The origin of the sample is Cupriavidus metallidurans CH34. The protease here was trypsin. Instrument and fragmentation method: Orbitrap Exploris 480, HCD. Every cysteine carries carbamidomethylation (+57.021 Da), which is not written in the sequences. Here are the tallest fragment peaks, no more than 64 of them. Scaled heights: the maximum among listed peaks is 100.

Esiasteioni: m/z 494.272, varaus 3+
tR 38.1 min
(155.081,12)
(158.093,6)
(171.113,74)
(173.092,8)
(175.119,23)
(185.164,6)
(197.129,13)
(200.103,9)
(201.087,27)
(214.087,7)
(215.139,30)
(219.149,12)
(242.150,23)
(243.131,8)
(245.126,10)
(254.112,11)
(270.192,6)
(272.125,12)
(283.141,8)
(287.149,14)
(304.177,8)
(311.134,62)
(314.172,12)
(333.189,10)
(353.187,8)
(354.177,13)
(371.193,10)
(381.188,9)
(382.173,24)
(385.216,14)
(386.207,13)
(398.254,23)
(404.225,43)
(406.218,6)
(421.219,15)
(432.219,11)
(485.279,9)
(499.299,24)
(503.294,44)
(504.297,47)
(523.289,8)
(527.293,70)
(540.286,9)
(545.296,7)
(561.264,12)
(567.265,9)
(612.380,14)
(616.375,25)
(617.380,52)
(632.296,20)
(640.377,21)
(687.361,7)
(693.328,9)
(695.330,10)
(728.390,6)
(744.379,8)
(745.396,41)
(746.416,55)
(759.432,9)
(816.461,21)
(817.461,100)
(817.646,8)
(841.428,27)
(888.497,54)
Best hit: RLQELPGFHQQK (confident, 99%)
Chemical formula: C66H105N21O18; Theoretical neutral mass: 1479.7946 Da; Protein: Uncharacterized protein (Rmet_0431, Q1LRA9); Residues: 100-111; Protein's organism: Cupriavidus metallidurans; Order taken from the database: R1-L2, H9-K12
Matched peaks:
(155.081,12) ?
(158.093,6) ?
(171.113,74) ?
(173.092,8) ?
(175.119,23) ?
(185.164,6) ?
(197.129,13) ?
(200.103,9) ?
(201.087,27) ?
(214.087,7) ?
(215.139,30) ?
(219.149,12) ?
(242.150,23) ?
(243.131,8) ?
(245.126,10) ?
(254.112,11) ?
(270.192,6) b2
(272.125,12) ?
(283.141,8) ?
(287.149,14) ?
(304.177,8) ?
(311.134,62) ?
(314.172,12) ?
(333.189,10) ?
(353.187,8) ?
(354.177,13) ?
(371.193,10) ?
(381.188,9) ?
(382.173,24) ?
(385.216,14) ?
(386.207,13) y3-NH3
(398.254,23) b3
(404.225,43) ?
(406.218,6) ?
(421.219,15) y7²⁺
(432.219,11) ?
(485.279,9) ?
(499.299,24) a4
(503.294,44) ?
(504.297,47) ?
(523.289,8) ?
(527.293,70) b4
(540.286,9) y4
(545.296,7) ?
(561.264,12) ?
(567.265,9) ?
(612.380,14) a5
(616.375,25) ?
(617.380,52) ?
(632.296,20) ?
(640.377,21) b5
(687.361,7) y5
(693.328,9) ?
(695.330,10) ?
(728.390,6) ?
(744.379,8) y6
(745.396,41) ?
(746.416,55) ?
(759.432,9) ?
(816.461,21) ?
(817.461,100) ?
(817.646,8) ?
(841.428,27) y7
(888.497,54) ?
Looks chimeric with: VAAELVAASR (2+), giving b2 171.113, y1 175.119, b3 242.150, y3 333.189, b4 371.193, y4 404.225, y5 503.294, y6 616.375, y8 816.461